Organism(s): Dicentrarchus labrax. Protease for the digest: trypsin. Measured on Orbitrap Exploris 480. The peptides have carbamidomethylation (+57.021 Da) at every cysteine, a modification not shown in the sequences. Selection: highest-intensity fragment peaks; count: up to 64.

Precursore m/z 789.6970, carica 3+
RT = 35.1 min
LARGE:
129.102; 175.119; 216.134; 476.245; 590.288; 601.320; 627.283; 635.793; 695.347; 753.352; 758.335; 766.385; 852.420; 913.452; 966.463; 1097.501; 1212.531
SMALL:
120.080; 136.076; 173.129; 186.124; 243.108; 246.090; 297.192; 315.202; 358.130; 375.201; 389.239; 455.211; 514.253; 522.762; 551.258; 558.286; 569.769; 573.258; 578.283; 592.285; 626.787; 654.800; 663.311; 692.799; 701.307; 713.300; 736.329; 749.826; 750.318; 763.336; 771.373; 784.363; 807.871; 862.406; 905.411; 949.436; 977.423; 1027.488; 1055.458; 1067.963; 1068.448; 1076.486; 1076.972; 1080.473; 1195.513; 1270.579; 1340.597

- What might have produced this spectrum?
  #1 SKVNEHAFNQDMNVYNTAER - almost certain, 99%

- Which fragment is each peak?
  y6+	753.352
y8+	966.463
b11++	635.793
y5+	590.288
y7+	852.420
y9+	1097.501
b2+	216.134
y10+	1212.531
b13++	758.335
y1+	175.119
y4+	476.245
b11-NH3++	627.283
b8+	913.452
b6+	695.347
b7+	766.385
b9+	1027.488
y6-NH3+	736.329
b13-NH3++	749.826
b9++	514.253
b11+	1270.579
b3+	315.202
b10++	578.283
F immonium	120.080
y8-NH3+	949.436
b14++	807.871
y3+	375.201
Y immonium	136.076
y11+	1340.597
b3-H2O+	297.192
y18++	1076.486
b12-NH3++	692.799
y18-NH3++	1067.963
internal-NQ	243.108
y9-NH3+	1080.473
b11-H2O++	626.787
internal-MN	246.090
b5+	558.286
y5-NH3+	573.258
y10-NH3+	1195.513
b10-NH3++	569.769

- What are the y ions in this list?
  y1, y3, y4, y5, y6, y7, y8, y9, y10, y11 and y18.

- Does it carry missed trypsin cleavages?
  1, namely after K2.